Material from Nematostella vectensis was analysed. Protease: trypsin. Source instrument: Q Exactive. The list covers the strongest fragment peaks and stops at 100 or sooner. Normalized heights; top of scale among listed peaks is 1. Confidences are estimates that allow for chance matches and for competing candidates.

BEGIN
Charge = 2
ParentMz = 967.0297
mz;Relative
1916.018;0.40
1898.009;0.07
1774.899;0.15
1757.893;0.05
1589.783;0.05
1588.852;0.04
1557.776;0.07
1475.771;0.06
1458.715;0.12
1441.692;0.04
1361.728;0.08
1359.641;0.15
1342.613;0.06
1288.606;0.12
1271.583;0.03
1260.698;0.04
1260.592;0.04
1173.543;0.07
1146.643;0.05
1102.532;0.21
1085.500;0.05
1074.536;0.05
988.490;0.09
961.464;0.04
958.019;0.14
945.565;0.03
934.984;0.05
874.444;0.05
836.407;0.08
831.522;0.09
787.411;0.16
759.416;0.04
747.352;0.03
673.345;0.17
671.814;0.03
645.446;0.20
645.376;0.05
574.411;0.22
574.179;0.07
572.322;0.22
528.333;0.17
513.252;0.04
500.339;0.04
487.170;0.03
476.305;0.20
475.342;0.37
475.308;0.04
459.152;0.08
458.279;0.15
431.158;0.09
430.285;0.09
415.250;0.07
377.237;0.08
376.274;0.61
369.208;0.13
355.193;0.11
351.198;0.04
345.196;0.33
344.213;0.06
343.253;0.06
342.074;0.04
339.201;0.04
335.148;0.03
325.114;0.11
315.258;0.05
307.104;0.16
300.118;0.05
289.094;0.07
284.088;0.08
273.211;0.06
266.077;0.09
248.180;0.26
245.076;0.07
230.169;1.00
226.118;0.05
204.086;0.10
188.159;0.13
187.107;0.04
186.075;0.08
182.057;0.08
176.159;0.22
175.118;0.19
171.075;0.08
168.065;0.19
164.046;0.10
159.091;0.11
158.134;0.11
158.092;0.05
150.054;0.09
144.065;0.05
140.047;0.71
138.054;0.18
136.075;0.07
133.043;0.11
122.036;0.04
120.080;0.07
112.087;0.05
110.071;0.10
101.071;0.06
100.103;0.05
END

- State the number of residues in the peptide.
  13 residues in total.

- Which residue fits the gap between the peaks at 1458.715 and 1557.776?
  The match is valine (V): gap 99.061, residue mass 99.068.

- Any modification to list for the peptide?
  Yes - a TMT 6/10/11-plex tag on the N-terminus and a TMT 6/10/11-plex tag on K13.

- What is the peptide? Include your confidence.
    [+229.1629]-DLNTNSNNWAVVK[+229.1629], probability 99%

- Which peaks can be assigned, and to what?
  imm. W (159.091), whole tag (230.169), b1 (345.196), y1 (376.274), a2 (430.285), b2 (458.279), y2 (475.342), b3 (572.322), y3 (574.411), y4 (645.446), a5 (759.416), b5 (787.411), y5 (831.522), b6 (874.444), y6 (945.565), precursor-H2O++ (958.019), b7 (988.490), a8 (1074.536), b8-NH3 (1085.500), b8 (1102.532), y8 (1146.643), y9 (1260.698), b9-NH3 (1271.583), b9 (1288.606), b10-NH3 (1342.613), b10 (1359.641), y10 (1361.728), b11-NH3 (1441.692), b11 (1458.715), y11 (1475.771), b12 (1557.776), y12 (1588.852)

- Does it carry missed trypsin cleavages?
  None were missed.